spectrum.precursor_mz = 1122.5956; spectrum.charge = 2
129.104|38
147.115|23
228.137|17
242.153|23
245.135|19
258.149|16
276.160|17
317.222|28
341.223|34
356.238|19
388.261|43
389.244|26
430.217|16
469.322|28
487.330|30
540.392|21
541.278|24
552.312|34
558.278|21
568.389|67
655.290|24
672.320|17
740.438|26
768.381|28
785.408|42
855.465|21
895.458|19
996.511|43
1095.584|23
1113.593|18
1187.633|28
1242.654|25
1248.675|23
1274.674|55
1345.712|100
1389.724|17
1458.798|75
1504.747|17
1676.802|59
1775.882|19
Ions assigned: y1-H2O at 129.104 | y1 at 147.115 | int(VQ) at 228.137 | int(QL) at 242.153 | y2-H2O at 258.149 | y2 at 276.160 | int(VQL) at 341.223 | b3 at 356.238 | y3 at 389.244 | b4 at 469.322 | a5 at 540.392 | y4 at 552.312 | b5 at 568.389 | b7 at 740.438 | b8 at 855.465 | y7 at 895.458 | y8 at 996.511 | y9 at 1095.584 | parent-H2O²⁺ at 1113.593 | y10 at 1242.654 | b11 at 1248.675 | y11 at 1389.724 | y12 at 1504.747 | y14 at 1676.802 | y15 at 1775.882
Leading candidate: KVQLVGDDFFVTNTQYLEK
Confidence in the match: 0.99
Not ruled out: none
Precursor mass error: +13.0 ppm
Explained intensity: 55%
Bond coverage: 13 of 18
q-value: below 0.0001
Observed mass: 2243.177 Da
Order taken from the database: K1-Q3, G6-D7, N13-Q15

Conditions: Conditions of this sample: material: bacterial cells; medium: meat simulation medium; time: exponential growth phase. The digestion used trypsin. Fragmentation was carried out by HCD, with Q Exactive HF-X as the instrument.